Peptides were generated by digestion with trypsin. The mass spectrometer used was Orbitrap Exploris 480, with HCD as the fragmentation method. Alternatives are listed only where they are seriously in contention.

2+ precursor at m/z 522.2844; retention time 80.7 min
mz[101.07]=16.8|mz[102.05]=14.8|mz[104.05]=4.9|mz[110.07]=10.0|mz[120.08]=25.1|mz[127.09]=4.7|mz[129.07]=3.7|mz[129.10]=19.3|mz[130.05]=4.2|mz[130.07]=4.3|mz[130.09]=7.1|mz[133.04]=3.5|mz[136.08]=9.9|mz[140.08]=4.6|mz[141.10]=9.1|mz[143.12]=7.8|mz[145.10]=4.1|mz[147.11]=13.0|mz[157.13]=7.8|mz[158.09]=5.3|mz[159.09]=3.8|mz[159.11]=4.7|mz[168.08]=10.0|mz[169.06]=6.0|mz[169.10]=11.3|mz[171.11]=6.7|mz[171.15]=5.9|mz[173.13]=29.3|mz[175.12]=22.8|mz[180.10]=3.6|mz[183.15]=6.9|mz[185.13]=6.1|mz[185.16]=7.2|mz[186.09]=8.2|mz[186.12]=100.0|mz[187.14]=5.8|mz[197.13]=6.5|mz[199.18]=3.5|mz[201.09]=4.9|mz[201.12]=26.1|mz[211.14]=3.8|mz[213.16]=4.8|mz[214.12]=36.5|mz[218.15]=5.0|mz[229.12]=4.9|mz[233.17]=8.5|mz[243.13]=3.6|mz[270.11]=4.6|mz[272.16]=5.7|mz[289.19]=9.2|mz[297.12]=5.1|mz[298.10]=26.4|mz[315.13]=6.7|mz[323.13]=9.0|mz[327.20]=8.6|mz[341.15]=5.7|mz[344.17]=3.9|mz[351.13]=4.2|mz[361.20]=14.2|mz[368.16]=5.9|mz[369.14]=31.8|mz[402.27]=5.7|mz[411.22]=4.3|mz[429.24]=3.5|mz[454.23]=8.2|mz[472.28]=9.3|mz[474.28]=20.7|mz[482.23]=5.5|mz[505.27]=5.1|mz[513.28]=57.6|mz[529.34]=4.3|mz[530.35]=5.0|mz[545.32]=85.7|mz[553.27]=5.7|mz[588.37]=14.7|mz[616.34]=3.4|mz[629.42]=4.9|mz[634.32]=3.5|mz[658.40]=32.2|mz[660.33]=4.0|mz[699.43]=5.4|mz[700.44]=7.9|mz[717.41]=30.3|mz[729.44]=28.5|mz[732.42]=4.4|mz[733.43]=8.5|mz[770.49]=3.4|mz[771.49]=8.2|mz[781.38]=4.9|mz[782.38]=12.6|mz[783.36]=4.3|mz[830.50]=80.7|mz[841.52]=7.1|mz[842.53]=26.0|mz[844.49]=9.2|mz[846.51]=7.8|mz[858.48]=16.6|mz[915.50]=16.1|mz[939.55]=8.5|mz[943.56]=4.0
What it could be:
1. QGEAIALWR (confidence 0.99)
Modifications: none
Elemental formula: C47H74N14O13
Calculated mass: 1042.5560 Da
Precursor mass error: -1.7 ppm
Share of listed intensity explained: 36%
Protein's organism: Rhizobium johnstonii
Neutral mass: 1042.554 Da
Order not fixed by the main ion series: none
Peak assignments: a1+ at 101.07; immonium E at 102.05; a2+ at 158.09; immonium W at 159.09; b2-H2O+ at 168.08; b2-NH3+ at 169.06; y1+ at 175.12; b2+ at 186.09; b3-H2O+ at 297.12; b3-NH3+ at 298.10; b3+ at 315.13; y2-NH3+ at 344.17; y2+ at 361.20; b4-H2O+ at 368.16; b4-NH3+ at 369.14; y3+ at 474.28; b5-NH3+ at 482.23; parent-H2O++ at 513.28; y4+ at 545.32; b6-NH3+ at 553.27; y5+ at 658.40; y6+ at 729.44; y7+ at 858.48; y8+ at 915.50